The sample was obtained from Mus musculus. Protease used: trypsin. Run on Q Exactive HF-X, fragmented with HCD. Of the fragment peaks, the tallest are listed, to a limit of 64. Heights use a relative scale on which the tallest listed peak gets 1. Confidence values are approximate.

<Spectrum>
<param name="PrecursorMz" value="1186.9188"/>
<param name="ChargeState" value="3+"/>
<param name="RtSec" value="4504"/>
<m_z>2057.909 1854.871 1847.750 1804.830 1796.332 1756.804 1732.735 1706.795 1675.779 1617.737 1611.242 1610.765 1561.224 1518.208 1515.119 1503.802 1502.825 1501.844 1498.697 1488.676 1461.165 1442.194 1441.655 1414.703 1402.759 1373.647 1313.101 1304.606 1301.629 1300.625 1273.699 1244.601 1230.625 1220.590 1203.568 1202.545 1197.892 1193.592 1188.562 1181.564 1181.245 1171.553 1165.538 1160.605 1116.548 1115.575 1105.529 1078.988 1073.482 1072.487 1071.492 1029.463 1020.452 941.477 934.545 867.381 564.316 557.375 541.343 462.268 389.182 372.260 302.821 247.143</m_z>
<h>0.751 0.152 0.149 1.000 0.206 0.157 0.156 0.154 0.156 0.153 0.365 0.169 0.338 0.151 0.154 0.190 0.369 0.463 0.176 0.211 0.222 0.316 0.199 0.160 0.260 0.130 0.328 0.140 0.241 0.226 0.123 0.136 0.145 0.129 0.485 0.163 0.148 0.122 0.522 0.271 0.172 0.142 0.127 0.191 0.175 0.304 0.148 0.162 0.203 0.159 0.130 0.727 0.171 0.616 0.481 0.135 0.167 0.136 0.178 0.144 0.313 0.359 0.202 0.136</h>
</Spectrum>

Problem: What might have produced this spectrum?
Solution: VFFGLLKEPEIEVPLDDEDEEGENEEGKPKK
Estimated probability: 0.99

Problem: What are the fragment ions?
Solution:
- 372.260: y3
- 557.375: y5
- 1115.575: y10
- 1244.601: y11
- 1373.647: y12
- 1488.676: y13
- 1617.737: y14
- 1732.735: y15
- 1847.750: y16
- 2057.909: y18
- 1029.463: y18(2+)
- 1078.988: y19(2+)
- 1313.101: y23(2+)
- 1441.655: y25(2+)
- 247.143: b2
- 564.316: b5
- 934.545: b8
- 1273.699: b11
- 1402.759: b12
- 1501.844: b13
- 1706.795: b30(2+)
- 1020.452: y18-18(2+)
- 1304.606: y23-17(2+)
- 1181.245: prec-17(3+)

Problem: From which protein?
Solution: Transcription initiation factor TFIID subunit 5 (Taf5, Q8C092), residues 373 to 403.

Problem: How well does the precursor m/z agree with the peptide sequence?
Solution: The expected m/z is 1186.9173, making the error +1.3 ppm.

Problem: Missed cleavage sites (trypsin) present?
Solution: n = 2; after K7 and K30.